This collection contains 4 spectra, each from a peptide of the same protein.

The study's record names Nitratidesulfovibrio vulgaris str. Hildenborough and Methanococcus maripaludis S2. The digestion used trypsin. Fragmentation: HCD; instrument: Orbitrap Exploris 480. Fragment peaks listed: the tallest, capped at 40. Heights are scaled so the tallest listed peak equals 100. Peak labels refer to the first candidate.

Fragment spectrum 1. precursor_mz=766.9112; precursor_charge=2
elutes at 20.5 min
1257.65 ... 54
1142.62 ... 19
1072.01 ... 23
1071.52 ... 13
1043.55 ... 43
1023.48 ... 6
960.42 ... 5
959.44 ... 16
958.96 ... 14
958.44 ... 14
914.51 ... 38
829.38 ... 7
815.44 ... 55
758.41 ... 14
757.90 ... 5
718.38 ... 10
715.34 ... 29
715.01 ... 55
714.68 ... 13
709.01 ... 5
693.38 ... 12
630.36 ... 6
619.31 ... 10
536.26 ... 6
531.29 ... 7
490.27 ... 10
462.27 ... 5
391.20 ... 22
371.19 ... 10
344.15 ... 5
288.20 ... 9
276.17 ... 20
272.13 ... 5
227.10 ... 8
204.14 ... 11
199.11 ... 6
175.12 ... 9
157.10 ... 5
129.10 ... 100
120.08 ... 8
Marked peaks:
- 175.12: y1 +R
- 288.20: y2 +I
- 531.29: y4 +NE
- 630.36: y5 +V
- 815.44: y7 +GQ
- 914.51: y8 +V
- 1043.55: y9 +E
- 1142.62: y10 +V
- 1257.65: y11 +D
- 693.38: y12++ +K
- 276.17: b2 +FK
- 391.20: b3 +D
- 490.27: b4 +V
- 619.31: b5 +E
- 718.38: b6 +V
- 462.27: a4
- 757.90: prec-H2O++
- 129.10: int(VG-CO)
- 157.10: int(VG)
- 344.15: int(DVE)
- 120.08: Imm-F
Candidate peptides:
1. FKDVEVGQVNEIR - secure

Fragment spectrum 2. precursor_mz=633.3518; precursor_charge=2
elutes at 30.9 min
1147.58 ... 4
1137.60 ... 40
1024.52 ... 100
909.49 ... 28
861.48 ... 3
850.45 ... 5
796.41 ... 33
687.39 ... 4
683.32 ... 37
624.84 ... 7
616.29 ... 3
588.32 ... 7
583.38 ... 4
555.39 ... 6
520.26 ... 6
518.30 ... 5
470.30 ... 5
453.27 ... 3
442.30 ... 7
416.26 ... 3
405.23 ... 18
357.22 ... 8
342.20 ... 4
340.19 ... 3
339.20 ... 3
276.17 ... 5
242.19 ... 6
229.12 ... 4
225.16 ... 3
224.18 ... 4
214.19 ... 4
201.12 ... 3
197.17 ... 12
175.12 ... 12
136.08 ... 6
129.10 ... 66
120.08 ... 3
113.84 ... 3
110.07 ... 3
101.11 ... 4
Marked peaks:
- 175.12: y1 +R
- 405.23: y3 +MV
- 520.26: y4 +D
- 683.32: y5 +Y
- 796.41: y6 +I
- 909.49: y7 +L
- 1024.52: y8 +D
- 1137.60: y9 +I
- 242.19: b2 +KI
- 357.22: b3 +D
- 470.30: b4 +L
- 583.38: b5 +I
- 861.48: b7 +YD
- 224.18: b2-H2O
- 225.16: b2-NH3
- 339.20: b3-H2O
- 340.19: b3-NH3
- 453.27: b4-NH3
- 101.11: a1
- 214.19: a2
- 442.30: a4
- 555.39: a5
- 624.84: prec-NH3++
- 201.12: int(ID-CO)
- 229.12: int(ID)
- 342.20: int(IDL)
- 136.08: Imm-Y
Candidate peptides:
1. KIDLIYDMVR - secure

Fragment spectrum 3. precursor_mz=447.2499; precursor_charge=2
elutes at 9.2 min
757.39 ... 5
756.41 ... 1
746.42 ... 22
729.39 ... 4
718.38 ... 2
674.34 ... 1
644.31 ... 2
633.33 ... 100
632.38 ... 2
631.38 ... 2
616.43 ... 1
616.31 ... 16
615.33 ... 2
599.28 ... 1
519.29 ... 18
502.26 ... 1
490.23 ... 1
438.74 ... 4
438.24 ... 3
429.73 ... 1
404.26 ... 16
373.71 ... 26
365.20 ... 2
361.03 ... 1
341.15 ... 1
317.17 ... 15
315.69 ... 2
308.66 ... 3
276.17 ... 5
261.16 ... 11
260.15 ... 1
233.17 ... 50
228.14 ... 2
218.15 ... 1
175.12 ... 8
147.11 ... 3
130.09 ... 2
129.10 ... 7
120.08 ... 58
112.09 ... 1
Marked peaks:
- 175.12: y1 +R
- 276.17: y2 +T
- 404.26: y3 +K
- 519.29: y4 +D
- 260.15: y4++
- 633.33: y5 +N
- 317.17: y5++
- 746.42: y6 +L
- 373.71: y6++
- 261.16: b2 +FL
- 490.23: b4 +ND
- 502.26: y4-NH3
- 615.33: y5-H2O
- 616.31: y5-NH3
- 308.66: y5-NH3++
- 729.39: y6-NH3
- 365.20: y6-NH3++
- 233.17: a2
- 438.24: prec-H2O++
- 438.74: prec-NH3++
- 228.14: int(LN)
- 112.09: Imm-R-NH3
- 120.08: Imm-F
Candidate peptides:
1. FLNDKTR - secure

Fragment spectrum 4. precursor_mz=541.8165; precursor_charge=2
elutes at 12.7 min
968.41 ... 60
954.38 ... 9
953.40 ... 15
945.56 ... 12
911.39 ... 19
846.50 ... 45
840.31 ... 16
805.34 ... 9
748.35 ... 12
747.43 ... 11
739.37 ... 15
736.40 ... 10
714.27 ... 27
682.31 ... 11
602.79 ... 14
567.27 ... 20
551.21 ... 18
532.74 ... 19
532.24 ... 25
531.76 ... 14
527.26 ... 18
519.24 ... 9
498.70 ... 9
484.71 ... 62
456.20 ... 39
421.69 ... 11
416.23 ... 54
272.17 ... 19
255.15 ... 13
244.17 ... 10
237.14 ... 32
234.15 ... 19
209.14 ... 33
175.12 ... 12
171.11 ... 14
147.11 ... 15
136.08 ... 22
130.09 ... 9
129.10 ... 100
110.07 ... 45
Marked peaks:
- 147.11: y1 +K
- 234.15: y2 +S
- 747.43: y7
- 846.50: y8 +V
- 945.56: y9 +V
- 237.14: b2 +HV
- 736.40: b7
- 129.10: y1-H2O
- 130.09: y1-NH3
- 209.14: a2
- 110.07: Imm-H
Candidate peptides:
1. HVVVTAELSK - secure

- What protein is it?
  Paraquat-inducible protein B (pqiB, Q726I1, Nitratidesulfovibrio vulgaris).

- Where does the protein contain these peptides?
  FKDVEVGQVNEIR (70-82), HVVVTAELSK (89-98), FLNDKTR (103-109), KIDLIYDMVR (323-332).

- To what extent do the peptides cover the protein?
  Covered residues: 40/543 (7%).